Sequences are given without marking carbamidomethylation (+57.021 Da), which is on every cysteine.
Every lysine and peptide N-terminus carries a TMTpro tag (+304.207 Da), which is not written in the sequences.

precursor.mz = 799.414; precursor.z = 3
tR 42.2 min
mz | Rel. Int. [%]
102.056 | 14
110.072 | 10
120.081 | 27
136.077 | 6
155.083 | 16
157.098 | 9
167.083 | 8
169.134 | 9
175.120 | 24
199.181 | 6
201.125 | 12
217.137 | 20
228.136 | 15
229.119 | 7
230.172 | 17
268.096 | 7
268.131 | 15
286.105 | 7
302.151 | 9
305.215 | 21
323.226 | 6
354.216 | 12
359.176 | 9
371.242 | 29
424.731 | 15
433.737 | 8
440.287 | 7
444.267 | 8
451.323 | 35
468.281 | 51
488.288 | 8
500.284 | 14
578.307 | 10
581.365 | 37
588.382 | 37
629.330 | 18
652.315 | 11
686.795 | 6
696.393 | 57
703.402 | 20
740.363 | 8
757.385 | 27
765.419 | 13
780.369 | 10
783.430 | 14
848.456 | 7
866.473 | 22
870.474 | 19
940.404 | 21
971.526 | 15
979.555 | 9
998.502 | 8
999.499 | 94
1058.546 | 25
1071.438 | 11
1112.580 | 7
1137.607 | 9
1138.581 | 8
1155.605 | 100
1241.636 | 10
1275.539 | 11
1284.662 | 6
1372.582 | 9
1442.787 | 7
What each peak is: {"102.056": "imm(E)", "136.077": "imm(Y)", "175.120": "y1", "201.125": "ID-CO internal", "229.119": "ID internal", "305.215": "intact tag", "354.216": "y3-NH3", "371.242": "y3", "440.287": "a1", "468.281": "b1", "500.284": "y4", "578.307": "y10 2+", "581.365": "b2", "629.330": "y5", "696.393": "b3", "740.363": "y6-NH3", "757.385": "y6", "765.419": "b4-H2O", "783.430": "b4", "866.473": "b5-H2O", "870.474": "y7", "971.526": "y8", "999.499": "b6", "1058.546": "y9", "1112.580": "b7", "1137.607": "y10-H2O", "1138.581": "y10-NH3", "1155.605": "y10", "1241.636": "b8", "1284.662": "y11"}
Proposed peptide: YIDSTDLEPSTLQEEPVR
How sure: 99%
Elemental formula: C98[13C]7H167N23[15N]2O38
Theoretical neutral mass: 2395.2079 Da
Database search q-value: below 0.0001
Species: Mus musculus
Precursor neutral mass: 2395.220 Da
Order not shown by the fragments: T5-D6, P16-V17

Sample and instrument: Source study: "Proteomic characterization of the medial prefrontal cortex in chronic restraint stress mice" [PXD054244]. The biological source of the sample is Mus musculus. Sample details: material: medial prefrontal cortex. Digestion of the proteins employed trypsin. Instrument of acquisition: Orbitrap Fusion Lumos.